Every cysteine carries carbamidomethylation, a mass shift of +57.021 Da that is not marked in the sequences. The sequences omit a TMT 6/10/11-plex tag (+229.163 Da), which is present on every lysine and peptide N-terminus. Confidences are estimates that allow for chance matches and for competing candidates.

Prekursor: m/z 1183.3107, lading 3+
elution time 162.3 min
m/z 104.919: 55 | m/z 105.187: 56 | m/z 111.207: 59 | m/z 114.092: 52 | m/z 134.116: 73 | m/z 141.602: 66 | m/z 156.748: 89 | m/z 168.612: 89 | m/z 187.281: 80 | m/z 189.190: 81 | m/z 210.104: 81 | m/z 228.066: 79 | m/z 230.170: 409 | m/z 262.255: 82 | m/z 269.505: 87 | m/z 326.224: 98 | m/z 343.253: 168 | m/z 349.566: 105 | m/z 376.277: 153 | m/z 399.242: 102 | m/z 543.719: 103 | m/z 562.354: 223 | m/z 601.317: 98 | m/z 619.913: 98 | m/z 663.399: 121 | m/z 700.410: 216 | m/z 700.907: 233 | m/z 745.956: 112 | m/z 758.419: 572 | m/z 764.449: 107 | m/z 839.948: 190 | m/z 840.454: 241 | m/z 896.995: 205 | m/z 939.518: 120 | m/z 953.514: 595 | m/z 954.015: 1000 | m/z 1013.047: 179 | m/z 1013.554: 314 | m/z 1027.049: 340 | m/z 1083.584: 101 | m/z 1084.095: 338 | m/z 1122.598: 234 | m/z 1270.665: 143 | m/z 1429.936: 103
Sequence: ILEDVKEDDYLNFILFSGDVTTWK (secure, 99%)
Mods: only the fixed ones | Formula: C157[13C]12H258N31[15N]3O48 | Theoretical neutral mass: 3546.9106 Da | Bonds covered: 13 of 23 | Taxon: Felis catus | Precursor neutral mass: 3546.910 Da | Residues whose order the peaks leave open: L2-D4, V5-D8, L11-N12, L15-F16, S17-V20
Ions assigned:
whole tag 230.170
b1 343.253
y1 376.277
y2 562.354
y3 663.399
b4 700.410
b8 2+ 700.907
b9 2+ 758.419
y4 764.449
b10 2+ 839.948
b10 2+ 13C 840.454
b12 2+ 953.514
b12 2+ 13C 954.015
b13 2+ 1027.049
b14 2+ 1083.584
y8 1122.598

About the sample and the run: Sample organism: Felis catus. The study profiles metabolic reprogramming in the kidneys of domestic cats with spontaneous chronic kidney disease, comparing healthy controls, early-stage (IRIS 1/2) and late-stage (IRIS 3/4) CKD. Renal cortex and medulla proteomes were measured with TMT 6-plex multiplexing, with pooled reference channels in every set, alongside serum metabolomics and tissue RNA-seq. The sample: material: kidney medulla. Protease for the digest: trypsin. Spectra from Orbitrap Fusion Lumos.